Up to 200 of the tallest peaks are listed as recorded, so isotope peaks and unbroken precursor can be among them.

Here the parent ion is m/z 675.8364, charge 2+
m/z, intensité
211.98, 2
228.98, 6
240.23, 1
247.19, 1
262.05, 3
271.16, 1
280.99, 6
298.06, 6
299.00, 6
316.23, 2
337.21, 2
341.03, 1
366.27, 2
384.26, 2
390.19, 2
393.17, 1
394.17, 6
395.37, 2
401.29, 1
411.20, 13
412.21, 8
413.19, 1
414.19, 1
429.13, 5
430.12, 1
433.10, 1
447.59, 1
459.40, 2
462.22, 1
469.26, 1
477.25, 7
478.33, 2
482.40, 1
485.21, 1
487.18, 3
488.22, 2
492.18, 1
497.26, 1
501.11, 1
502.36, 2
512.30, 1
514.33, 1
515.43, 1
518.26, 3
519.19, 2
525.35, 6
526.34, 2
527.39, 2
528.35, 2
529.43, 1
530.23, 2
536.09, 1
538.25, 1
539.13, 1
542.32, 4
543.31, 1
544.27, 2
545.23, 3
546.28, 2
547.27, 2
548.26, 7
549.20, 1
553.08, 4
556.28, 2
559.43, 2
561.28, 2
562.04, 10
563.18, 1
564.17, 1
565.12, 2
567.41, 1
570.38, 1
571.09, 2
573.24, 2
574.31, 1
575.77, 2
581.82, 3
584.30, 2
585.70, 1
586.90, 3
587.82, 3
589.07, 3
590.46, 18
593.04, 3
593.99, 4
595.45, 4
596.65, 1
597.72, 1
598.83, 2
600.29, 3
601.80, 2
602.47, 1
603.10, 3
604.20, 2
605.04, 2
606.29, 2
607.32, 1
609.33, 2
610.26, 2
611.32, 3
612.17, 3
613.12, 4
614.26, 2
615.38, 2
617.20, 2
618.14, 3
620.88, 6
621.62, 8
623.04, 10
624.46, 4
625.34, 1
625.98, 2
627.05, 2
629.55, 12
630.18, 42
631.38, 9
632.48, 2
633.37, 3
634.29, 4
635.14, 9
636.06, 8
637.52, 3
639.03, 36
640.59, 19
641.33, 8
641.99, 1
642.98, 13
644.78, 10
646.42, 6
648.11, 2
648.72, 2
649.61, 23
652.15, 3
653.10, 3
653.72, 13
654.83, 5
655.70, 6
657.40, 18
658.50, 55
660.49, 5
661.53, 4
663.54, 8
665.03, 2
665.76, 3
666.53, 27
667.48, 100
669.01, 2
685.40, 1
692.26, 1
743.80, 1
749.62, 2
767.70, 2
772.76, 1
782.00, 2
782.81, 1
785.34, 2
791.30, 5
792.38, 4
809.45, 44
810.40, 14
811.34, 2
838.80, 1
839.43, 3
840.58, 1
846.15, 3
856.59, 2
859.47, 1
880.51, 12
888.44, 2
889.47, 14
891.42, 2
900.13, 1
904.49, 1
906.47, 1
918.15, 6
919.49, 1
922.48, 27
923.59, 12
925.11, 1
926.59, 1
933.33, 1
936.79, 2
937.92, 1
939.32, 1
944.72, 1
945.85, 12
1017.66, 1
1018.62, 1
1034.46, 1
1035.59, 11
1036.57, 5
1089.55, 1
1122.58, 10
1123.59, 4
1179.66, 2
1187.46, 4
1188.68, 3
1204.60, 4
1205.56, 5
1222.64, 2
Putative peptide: [+57.0215]-NGSLIC[+57.0215]TASKDK (prob. 85%)
Chemical formula: C54H95N17O21S
Theoretical neutral mass: 1349.6609 Da
Mass error: -2.0 ppm
Intensity explained: 21%
Bonds covered: 9 of 11
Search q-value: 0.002
From protein: Coronin-1C (Coro1c, Q9WUM4)
Protein's organism: Mus musculus
Order taken from the database: C6-T7, K10-D11
Peak annotations:
298.06,b3-H2O
390.19,y3
411.20,b4-H2O
477.25,y4
478.33,y4 isotope
525.35,b5-NH3
526.34,b5-NH3 isotope
542.32,b5
543.31,b5 isotope
548.26,y5
549.20,y5 isotope
562.04,y10++
590.46,y11++
809.45,y7
810.40,y7 isotope
922.48,y8
923.59,y8 isotope
1035.59,y9
1036.57,y9 isotope
1122.58,y10
1123.59,y10 isotope
1204.60,b11

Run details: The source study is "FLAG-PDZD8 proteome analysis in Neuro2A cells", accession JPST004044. The sample was taken from Mus musculus. Digest: trypsin. Measurements were performed with LTQ Orbitrap as the instrument. MS2 resolution: low (0.5 m/z tolerance).